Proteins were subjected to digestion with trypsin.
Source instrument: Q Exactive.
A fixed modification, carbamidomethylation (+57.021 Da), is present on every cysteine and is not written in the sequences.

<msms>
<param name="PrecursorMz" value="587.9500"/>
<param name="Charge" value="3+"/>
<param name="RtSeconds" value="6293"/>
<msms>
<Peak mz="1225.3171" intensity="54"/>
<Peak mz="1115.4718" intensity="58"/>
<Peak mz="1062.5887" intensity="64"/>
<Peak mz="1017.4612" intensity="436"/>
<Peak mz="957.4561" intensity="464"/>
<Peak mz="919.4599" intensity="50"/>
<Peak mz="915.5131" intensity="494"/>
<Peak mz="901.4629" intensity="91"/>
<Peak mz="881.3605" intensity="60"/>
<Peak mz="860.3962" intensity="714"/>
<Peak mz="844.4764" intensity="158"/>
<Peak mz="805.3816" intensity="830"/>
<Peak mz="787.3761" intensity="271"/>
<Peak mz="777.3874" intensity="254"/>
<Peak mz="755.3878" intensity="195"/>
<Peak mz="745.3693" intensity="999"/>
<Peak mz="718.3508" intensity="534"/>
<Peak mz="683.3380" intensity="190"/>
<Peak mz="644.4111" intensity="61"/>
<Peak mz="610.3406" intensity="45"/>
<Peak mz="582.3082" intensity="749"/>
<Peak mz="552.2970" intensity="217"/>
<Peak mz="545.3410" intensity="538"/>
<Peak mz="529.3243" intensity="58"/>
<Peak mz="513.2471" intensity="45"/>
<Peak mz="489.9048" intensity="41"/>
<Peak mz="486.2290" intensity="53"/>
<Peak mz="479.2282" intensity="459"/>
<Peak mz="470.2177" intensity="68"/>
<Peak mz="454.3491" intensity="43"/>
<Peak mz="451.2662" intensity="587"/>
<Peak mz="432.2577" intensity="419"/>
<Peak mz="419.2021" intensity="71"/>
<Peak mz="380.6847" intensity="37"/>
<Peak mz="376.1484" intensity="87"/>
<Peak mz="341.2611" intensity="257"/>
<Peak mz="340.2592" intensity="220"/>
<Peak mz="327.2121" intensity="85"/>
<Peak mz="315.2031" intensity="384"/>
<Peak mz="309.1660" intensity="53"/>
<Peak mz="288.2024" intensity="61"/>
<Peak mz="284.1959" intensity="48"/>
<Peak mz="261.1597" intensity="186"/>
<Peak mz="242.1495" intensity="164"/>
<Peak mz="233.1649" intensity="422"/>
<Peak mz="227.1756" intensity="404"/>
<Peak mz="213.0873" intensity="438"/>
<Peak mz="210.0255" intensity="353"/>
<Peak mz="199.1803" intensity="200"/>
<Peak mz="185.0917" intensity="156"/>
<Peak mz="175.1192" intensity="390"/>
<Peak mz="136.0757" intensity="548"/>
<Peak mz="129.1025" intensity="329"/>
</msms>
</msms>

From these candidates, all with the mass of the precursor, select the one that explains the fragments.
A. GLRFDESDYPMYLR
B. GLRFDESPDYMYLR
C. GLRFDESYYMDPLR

Best fit: B
The b and y ion matches total 9 for A, 12 for B and 7 for C.

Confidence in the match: 99%
Identified fragments:
- 136.0757: immonium Y
- 175.1192: y1
- 185.0917: internal SP
- 213.0873: internal PD
- 288.2024: y2
- 327.2121: b3
- 376.1484: internal PDY
- 419.2021: internal RFD
- 451.2662: y3
- 470.2177: y7-H2O²⁺
- 479.2282: y7²⁺
- 582.3082: y4
- 718.3508: b6
- 745.3693: y5
- 777.3874: a7
- 787.3761: b7-H2O
- 805.3816: b7
- 860.3962: y6
- 957.4561: y7
- 1017.4612: b9